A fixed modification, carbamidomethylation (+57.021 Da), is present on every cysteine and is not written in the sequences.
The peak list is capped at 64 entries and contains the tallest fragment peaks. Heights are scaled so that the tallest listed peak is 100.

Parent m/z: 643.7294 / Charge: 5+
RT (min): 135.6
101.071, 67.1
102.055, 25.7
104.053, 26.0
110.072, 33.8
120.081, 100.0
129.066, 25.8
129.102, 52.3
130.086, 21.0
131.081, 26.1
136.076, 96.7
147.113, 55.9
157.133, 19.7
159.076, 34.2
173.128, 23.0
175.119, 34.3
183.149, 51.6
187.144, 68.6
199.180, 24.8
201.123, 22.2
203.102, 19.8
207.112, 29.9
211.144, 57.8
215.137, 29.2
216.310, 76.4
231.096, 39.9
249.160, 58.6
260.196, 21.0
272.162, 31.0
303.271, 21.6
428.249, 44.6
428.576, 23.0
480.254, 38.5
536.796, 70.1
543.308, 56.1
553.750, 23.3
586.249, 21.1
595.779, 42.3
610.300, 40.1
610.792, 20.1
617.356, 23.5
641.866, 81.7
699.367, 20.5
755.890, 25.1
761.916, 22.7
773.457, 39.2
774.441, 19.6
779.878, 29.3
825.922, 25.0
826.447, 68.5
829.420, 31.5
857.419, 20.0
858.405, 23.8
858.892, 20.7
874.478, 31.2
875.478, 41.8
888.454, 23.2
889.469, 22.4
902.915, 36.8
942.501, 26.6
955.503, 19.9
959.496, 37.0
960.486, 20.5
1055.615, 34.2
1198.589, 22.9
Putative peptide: GAPGYSLDQAHHLPIEMDPLIANNSGVNKR
Certainty: very likely
Other contenders: none found
PTMs: none
Calculated mass: 3213.5989 Da
Explained intensity: 30%
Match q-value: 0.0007
From protein: Neurobeachin (NBEA, Q8NFP9)
Taxon: Homo sapiens
Residues the ladder does not order: G1-A2, P3-I15, E16-M17, P19-L20, N23-K29
Annotation: 101.071 a2+ | 102.055 Imm-E | 104.053 Imm-M | 110.072 Imm-H | 129.066 b2+ | 136.076 Imm-Y | 175.119 y1+ | 428.249 y12+++ | 480.254 y9++ | 536.796 y10++ | 586.249 internal PIEMD | 641.866 y12++ | 699.367 y13++ | 755.890 y14-H2O++ | 829.420 y15++ | 888.454 y8+ | 959.496 y9+

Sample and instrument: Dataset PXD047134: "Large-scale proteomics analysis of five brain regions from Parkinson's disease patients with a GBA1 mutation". Sample organism: Homo sapiens. Tissue lysed in 5% SDS, S-Trap digestion with trypsin, nanoUPLC C18 (T3 HSS) 150 min gradient, Q Exactive HFX, data-dependent acquisition Top20. The sample: material: brain tissue; clinical group: idiopathic Parkinson's disease. Protein cleavage by trypsin. Precursors were fragmented using HCD.